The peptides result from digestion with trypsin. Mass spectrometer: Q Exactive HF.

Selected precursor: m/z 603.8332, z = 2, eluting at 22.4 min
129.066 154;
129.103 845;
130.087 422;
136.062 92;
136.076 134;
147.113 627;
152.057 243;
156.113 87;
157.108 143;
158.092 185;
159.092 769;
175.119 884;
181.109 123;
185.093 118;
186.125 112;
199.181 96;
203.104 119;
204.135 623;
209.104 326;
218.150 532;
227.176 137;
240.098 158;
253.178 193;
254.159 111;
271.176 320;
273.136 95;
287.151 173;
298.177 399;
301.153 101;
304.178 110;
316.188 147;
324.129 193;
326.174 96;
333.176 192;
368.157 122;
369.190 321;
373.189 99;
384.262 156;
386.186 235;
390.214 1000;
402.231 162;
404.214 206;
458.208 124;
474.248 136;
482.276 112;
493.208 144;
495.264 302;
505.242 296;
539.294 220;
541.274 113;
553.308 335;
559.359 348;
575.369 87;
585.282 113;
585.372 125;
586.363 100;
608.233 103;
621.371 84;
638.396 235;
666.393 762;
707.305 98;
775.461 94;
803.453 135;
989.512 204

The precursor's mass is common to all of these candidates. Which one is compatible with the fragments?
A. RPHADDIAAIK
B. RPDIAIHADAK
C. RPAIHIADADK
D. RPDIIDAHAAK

B = RPDIAIHADAK. Totals of matched b and y ions: 2 for A, 14 for B, 3 for C and 8 for D.

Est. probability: 99%
Peak annotations: 129.10: y1-H2O | 666.39: b6 | 147.11: y1 | 218.15: y2 | 130.09: y1-NH3 | 553.31: b5 | 369.19: b3 | 495.26: b9^2+ | 638.40: a6 | 404.21: y4 | 989.51: b9 | 324.13: int. HAD | 333.18: y3 | 402.23: b7^2+ | 803.45: b7 | 541.27: y5 | 482.28: b4 | 254.16: b2 | 326.17: int. PDI | 775.46: a7